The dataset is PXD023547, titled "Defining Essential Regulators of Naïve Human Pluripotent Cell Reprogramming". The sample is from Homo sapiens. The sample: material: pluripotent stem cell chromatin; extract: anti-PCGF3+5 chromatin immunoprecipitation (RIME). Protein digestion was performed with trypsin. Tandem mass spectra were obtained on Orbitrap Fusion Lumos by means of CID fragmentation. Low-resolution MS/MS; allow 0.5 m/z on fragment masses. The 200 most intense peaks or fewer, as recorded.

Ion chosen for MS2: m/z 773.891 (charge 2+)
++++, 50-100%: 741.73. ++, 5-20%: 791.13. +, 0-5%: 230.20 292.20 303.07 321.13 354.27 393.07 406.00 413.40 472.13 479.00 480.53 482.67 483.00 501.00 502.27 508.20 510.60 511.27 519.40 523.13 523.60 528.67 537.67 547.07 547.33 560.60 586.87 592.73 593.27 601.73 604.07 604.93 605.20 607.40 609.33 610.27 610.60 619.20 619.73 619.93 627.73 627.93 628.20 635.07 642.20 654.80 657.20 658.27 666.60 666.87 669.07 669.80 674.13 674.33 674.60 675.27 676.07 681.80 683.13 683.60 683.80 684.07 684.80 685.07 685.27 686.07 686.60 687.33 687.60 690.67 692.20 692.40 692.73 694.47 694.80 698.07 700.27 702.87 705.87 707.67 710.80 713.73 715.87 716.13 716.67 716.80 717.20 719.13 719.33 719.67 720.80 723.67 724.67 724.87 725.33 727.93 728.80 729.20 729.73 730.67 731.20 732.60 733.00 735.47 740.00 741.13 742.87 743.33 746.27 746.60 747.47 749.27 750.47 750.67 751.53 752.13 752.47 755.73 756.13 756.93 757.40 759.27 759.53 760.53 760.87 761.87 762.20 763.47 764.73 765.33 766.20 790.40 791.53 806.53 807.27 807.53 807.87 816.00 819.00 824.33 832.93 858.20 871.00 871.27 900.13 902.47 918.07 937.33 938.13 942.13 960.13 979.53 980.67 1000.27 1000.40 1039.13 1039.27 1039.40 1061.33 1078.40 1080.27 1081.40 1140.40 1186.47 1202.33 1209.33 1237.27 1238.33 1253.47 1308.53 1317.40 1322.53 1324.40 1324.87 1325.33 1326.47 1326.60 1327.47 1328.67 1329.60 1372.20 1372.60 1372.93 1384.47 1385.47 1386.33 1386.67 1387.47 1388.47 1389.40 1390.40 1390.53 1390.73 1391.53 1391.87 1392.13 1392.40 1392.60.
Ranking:
#1 (tmtpro)-K(glut)EDM(ox)TYAVR (prob. 0.35)
Explained peaks: 756.13 -> y6, 764.73 -> precursor-H2O^2, 791.13 -> b3